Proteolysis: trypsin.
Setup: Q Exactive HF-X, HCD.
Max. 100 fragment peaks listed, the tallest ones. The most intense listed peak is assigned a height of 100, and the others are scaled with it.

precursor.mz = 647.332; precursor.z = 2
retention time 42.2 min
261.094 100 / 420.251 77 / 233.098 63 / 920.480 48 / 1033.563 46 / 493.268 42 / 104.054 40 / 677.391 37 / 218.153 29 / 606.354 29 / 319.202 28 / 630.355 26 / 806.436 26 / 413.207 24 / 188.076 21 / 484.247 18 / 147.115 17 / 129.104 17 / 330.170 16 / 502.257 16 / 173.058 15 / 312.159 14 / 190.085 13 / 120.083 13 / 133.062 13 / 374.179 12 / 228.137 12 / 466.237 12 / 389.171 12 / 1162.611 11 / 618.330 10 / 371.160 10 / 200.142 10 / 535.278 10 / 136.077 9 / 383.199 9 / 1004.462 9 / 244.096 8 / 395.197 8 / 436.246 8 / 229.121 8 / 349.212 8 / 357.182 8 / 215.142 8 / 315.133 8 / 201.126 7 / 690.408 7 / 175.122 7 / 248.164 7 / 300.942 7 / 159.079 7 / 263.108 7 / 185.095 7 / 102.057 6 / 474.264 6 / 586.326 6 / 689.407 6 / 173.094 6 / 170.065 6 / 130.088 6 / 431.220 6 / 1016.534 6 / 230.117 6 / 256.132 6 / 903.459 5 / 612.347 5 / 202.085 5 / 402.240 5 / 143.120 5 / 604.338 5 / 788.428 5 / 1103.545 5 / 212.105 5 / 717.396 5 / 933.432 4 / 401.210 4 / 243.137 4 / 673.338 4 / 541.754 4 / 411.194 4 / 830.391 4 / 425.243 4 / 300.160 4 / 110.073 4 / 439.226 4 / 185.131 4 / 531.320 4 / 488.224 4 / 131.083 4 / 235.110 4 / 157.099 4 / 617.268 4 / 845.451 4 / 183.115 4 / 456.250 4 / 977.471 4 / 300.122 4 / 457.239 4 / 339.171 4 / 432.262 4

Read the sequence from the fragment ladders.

From precursor m/z 647.332 and charge 2+, the neutral mass comes to 1292.649 Da.

For the y series, read from the C-terminus and start from water plus a proton (19.018):
y1 147.115: +128.097 = K
y2 248.164: +101.049 = T
y3 349.212: +101.048 = T
y4 436.246: +87.034 = S
y5 493.268: +57.022 = G
y6 606.354: +113.086 = L/I
y7 677.391: +71.037 = A
y8 806.436: +129.045 = E
y9 920.480: +114.044 = N
y10 1033.563: +113.083 = L/I
y11 1162.611: +129.048 = E
From the last y ion to the whole peptide (MH+): 131.05 = M

b series (read from the N-terminus; start 1.007, a proton):
b2 261.094: +260.087 = possibly E + M
b3 374.179: +113.085 = L/I
b4 488.224: +114.045 = N
b5 617.268: +129.044 = E

The assignment is MELNEALGSTTK, and calculation gives its mass as 1292.628 Da. These steps cannot tell L from I.

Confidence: 99%
Labelled peaks: 102.057: Imm-E; 104.054: Imm-M; 129.104: y1-H2O; 130.088: y1-NH3; 147.115: y1; 185.131: int(AL); 200.142: int(LN-CO); 215.142: int(EL-CO); 228.137: int(LN); 233.098: a2; 243.137: int(EL); 244.096: int(NE); 248.164: y2; 261.094: b2; 315.133: int(NEA); 339.171: int(ELN-H2O); 349.212: y3; 357.182: int(ELN); 374.179: b3; 436.246: y4; 488.224: b4; 493.268: y5; 606.354: y6; 617.268: b5; 677.391: y7; 788.428: y8-H2O; 806.436: y8; 903.459: y9-NH3; 920.480: y9; 1016.534: y10-NH3; 1033.563: y10; 1162.611: y11